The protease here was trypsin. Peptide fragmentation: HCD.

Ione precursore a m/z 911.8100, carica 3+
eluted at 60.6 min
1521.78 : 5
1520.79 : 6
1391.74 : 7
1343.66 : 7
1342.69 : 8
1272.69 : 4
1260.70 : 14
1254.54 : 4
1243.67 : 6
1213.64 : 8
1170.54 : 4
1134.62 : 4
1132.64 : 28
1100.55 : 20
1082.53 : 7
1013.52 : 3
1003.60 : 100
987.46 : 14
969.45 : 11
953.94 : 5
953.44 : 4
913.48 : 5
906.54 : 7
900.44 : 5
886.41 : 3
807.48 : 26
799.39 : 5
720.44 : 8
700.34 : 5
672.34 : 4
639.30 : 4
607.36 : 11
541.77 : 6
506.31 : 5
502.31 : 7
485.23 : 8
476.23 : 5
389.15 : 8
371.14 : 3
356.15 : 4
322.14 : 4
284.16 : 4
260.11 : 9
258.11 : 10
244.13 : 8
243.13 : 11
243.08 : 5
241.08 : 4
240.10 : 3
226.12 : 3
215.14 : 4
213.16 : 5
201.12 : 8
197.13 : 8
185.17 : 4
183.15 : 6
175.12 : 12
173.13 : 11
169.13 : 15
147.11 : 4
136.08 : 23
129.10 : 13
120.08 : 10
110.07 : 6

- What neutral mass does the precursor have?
  The expression (m/z − 1.00728) × 3 evaluates to 2732.408 Da.

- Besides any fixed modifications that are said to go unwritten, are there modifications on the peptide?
  None to report.

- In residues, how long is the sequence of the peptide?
  It contains 24 residues.

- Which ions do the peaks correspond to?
  175.12 → y1 +R
506.31 → y4 +FAL
607.36 → y5 +T
720.44 → y6 +L
807.48 → y7 +S
906.54 → y8 +V
1003.60 → y9 +P
502.31 → y9++
1132.64 → y10 +E
1260.70 → y11 +Q
1391.74 → y12 +M
1520.79 → y13 +E
201.12 → b2 +TV
799.39 → b7
886.41 → b8 +S
987.46 → b9 +T
1100.55 → b10 +I
1213.64 → b11 +I
1342.69 → b12 +E
1243.67 → y11-NH3
969.45 → b9-H2O
485.23 → b9-H2O++
1082.53 → b10-H2O
541.77 → b10-H2O++
173.13 → a2
169.13 → internal PV-CO
197.13 → internal PV
215.14 → internal TI
240.10 → internal QE-H2O
243.13 → internal IE
244.13 → internal DK
258.11 → internal QE
260.11 → internal MQ
284.16 → internal PVS
356.15 → internal PEE
371.14 → internal EMQ-H2O
389.15 → internal EMQ
120.08 → Imm-F

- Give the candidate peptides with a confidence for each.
  TVDKPEESTIIEMQEPVSLTFALR
Match confidence: confident

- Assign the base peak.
  The peak at m/z 1003.60 comes from y9, that is, the last 9 residues (PVSLTFALR), charge 1+.

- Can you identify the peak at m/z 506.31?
  The peak at m/z 506.31 is the ion y4, which here means the last 4 residues (FALR), charge 1+.

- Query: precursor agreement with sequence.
  m/z (calc) = 911.8054; error = +5.1 ppm.

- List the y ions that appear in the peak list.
  y1, y4, y5, y6, y7, y8, y9, y10, y11, y12 and y13.